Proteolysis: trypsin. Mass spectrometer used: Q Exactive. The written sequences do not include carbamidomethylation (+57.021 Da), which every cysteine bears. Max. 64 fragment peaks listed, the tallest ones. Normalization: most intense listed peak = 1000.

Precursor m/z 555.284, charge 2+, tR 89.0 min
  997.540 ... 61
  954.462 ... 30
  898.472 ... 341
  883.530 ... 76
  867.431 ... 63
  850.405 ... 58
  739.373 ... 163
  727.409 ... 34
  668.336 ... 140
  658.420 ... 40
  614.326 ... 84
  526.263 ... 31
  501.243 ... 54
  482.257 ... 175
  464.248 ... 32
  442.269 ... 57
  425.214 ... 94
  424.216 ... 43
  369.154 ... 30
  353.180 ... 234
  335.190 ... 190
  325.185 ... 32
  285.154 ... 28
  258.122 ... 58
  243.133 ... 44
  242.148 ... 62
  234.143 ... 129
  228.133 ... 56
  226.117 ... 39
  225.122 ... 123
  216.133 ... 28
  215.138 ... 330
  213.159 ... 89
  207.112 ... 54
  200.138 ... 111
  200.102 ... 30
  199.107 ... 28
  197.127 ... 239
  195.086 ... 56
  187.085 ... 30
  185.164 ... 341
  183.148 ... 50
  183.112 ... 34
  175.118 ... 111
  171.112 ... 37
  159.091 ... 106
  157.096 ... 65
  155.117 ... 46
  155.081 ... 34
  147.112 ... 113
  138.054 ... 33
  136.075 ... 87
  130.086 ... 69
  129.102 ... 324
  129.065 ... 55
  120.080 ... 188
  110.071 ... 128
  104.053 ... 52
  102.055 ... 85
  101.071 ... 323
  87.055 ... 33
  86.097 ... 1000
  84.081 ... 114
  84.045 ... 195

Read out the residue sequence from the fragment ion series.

At charge 2+, a precursor m/z of 555.284 gives a neutral mass of 1108.553 Da.

For the y series, read from the C-terminus and start from water plus a proton (19.018):
y1 147.112: +128.094 = K
y2 234.143: +87.031 = S
y3 335.190: +101.047 = T
y4 482.257: +147.067 = F
y5 668.336: +186.079 = W
y6 739.373: +71.037 = A
y7 867.431: +128.058 = Q
From the last y ion to the whole peptide (MH+): 242.13 = a gap that fits E + L/I, or K + N (order open)

So far the sequence reads [242.13 Da]QAWFTSK, with masses in place of the unread parts.

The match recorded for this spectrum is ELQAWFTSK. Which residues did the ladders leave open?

242.13 = EL (calculated 242.127)
The peptide's calculated mass is 1108.555 Da.

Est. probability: 0.99
Matched peaks:
| m/z | ion |
|---|---|
| 84.045 | immonium E-H2O |
| 84.081 | immonium K-NH3 |
| 86.097 | immonium L/I |
| 101.071 | immonium Q |
| 102.055 | a1 |
| 120.080 | immonium F |
| 129.102 | y1-H2O |
| 130.086 | y1-NH3 |
| 147.112 | y1 |
| 159.091 | immonium W |
| 200.102 | internal QA |
| 215.138 | a2 |
| 216.133 | y2-H2O |
| 225.122 | b2-H2O |
| 234.143 | y2 |
| 242.148 | internal LQ |
| 243.133 | b2 |
| 258.122 | internal AW |
| 335.190 | y3 |
| 353.180 | b3-H2O |
| 424.216 | b4-H2O |
| 425.214 | y7-H2O(2+) |
| 464.248 | y4-H2O |
| 482.257 | y4 |
| 668.336 | y5 |
| 739.373 | y6 |
| 850.405 | y7-NH3 |
| 867.431 | y7 |